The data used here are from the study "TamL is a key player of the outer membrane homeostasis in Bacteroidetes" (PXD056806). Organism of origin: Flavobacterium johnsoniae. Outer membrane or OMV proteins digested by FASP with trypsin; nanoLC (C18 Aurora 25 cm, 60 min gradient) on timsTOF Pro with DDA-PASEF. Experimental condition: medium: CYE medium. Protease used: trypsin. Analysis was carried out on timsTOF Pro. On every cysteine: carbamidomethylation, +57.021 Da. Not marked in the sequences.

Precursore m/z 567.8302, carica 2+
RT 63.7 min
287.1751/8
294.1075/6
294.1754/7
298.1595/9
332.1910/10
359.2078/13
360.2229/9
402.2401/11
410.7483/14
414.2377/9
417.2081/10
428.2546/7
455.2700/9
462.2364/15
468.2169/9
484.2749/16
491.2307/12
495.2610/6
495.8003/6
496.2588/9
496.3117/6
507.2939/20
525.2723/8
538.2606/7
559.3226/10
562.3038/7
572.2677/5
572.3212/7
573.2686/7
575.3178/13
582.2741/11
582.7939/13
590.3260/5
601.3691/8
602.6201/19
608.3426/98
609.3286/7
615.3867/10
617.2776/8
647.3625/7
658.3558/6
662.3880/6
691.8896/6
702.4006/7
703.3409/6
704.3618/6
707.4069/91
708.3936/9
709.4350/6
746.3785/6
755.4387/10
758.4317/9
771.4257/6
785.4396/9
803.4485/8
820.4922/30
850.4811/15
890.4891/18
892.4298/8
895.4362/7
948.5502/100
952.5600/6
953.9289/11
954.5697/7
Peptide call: SVGALVTFNVK (confidence 99%)
Molecular formula: C52H87N13O15
Precursor mass error: +1.2 ppm
Intensity explained: 48%
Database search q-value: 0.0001
Protein: Leucine--tRNA ligase (leuS, A5FMG2)
Taxon: Flavobacterium johnsoniae
Neutral mass: 1133.646 Da
Residues whose order the peaks leave open: S1-V2, G3-A4, N9-K11
Assigned peaks: y3 = 360.2229, y7-NH3^2 = 402.2401, y7^2 = 410.7483, b5 = 428.2546, internal VTFN = 462.2364, y4 = 507.2939, p-NH3^2 = 559.3226, y5-H2O = 590.3260, y5 = 608.3426, y6 = 707.4069, y7 = 820.4922, y9 = 948.5502